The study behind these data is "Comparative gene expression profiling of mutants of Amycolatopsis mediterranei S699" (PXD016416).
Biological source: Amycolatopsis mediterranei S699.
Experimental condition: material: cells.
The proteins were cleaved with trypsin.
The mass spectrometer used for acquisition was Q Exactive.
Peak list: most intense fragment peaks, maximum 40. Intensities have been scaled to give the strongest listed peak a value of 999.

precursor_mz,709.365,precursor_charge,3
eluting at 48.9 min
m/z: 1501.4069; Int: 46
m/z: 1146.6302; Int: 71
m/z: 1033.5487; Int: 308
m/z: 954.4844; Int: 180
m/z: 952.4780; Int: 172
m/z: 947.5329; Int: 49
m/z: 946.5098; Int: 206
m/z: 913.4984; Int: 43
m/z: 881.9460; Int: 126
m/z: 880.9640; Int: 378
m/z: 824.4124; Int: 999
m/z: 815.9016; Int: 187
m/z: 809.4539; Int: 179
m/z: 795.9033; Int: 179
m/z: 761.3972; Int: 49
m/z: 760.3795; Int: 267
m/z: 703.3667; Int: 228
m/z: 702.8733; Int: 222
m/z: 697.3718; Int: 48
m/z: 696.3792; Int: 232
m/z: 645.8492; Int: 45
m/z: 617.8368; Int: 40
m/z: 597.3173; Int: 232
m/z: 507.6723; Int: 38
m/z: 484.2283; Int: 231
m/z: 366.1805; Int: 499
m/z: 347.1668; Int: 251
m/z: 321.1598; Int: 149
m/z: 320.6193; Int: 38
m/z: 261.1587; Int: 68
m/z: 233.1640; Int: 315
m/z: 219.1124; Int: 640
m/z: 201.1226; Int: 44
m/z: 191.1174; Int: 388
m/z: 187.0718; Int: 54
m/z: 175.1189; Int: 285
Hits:
1) FAFLGADNGSISHLVLHGDR, 99%
Mods: none | Chemical formula: C95H144N28O28 | Share of listed intensity explained: 91% | Backbone bonds with an ion: 16 of 19 | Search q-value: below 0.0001 | Protein: Phosphoglycerate mutase (RAM_31260, A0A9R0P1P7) | Residues: 192-211 | Species: Amycolatopsis mediterranei | Residues the ladder does not order: F1-A2, G9-S10, G18-D19
Assigned peaks: 824.4124 [y16 2+], 219.1124 [b2], 366.1805 [b3], 191.1174 [a2], 880.9640 [y17 2+], 233.1640 [internal FL-CO], 1033.5487 [y9], 175.1189 [y1], 760.3795 [y14 2+], 347.1668 [y3], 597.3173 [y5], 696.3792 [y6], 484.2283 [y4], 703.3667 [precursor-H2O 3+], 702.8733 [y13 2+], 946.5098 [y8], 815.9016 [y16-NH3 2+], 954.4844 [y18 2+], 795.9033 [y15 2+], 809.4539 [y7], 881.9460 [b17-NH3 2+], 1146.6302 [y10], 261.1587 [internal FL], 187.0718 [internal AD], 645.8492 [y12 2+], 201.1226 [internal SI]